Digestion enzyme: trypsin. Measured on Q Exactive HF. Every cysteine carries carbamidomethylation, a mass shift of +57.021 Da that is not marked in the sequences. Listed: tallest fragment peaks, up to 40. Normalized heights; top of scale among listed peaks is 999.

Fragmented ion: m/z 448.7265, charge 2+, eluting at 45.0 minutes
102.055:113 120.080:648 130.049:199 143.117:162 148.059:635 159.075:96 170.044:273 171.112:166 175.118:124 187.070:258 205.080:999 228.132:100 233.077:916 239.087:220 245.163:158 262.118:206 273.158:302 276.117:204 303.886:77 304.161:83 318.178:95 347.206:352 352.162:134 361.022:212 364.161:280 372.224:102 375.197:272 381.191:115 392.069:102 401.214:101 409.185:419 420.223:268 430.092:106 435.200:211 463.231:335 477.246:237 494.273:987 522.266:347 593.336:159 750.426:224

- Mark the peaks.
  148.059 (y_1 +E) | 205.080 (y_2 +G) | 276.117 (y_3 +A) | 352.162 (b_3 +FGF) | 409.185 (b_4 +G) | 522.266 (b_5 +I) | 130.049 (y_1-H2O) | 187.070 (y_2-H2O) | 381.191 (a_4) | 494.273 (a_5) | 228.132 (internal VAG) | 262.118 (internal GFG) | 318.178 (internal FGI) | 375.197 (internal GFGI) | 102.055 (immonium E) | 120.080 (immonium F)

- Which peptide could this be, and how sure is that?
  FGFGIVAGE (confidence 0.99)

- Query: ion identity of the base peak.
  The peak at m/z 205.080 is assigned to y_2, which represents the last 2 residues (GE), charge 1+.

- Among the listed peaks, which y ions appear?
  y1, y2 and y3.

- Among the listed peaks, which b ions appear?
  b3, b4 and b5.